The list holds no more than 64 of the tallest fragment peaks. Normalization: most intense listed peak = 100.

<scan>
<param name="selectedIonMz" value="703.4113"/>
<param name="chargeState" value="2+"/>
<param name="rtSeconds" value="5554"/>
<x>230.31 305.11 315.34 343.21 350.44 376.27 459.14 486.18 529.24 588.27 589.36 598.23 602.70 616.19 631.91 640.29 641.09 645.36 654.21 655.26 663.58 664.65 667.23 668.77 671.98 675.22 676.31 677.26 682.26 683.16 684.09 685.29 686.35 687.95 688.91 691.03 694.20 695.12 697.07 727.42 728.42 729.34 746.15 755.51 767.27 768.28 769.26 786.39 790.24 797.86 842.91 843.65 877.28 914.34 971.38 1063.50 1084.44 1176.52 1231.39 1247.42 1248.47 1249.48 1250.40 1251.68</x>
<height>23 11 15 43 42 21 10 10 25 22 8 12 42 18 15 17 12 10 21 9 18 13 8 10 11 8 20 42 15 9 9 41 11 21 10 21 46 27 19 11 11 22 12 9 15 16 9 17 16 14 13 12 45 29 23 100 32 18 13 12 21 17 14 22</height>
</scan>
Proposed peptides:
1. [TMT6plex]-LWSLGQGIFR - 0.99
Modifications: a TMT 6/10/11-plex tag on the N-terminus
Elemental formula: C64[13C]4H105N16[15N]O15
Calculated mass: 1404.8081 Da
Matched intensity: 43%
Bond coverage: 8 of 9
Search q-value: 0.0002
Species: Mus musculus
Residues the ladder does not order: F9-R10
Fragment assignments:
305.11: y2-17
315.34: a1
343.21: b1
529.24: b2
588.27: a3
598.23: b3-18
616.19: b3
677.26: y6
694.20: p-18^2
729.34: b4
768.28: b5-18
769.26: b5-18 M+1
786.39: b5
790.24: y7
877.28: y8
914.34: b6
971.38: b7
1063.50: y9
1084.44: b8

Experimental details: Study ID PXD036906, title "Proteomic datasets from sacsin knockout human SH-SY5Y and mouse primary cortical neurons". The sample was prepared from Mus musculus. Enzyme: trypsin. Ions fragmented via CID. Fragment m/z values are accurate only to about 0.5.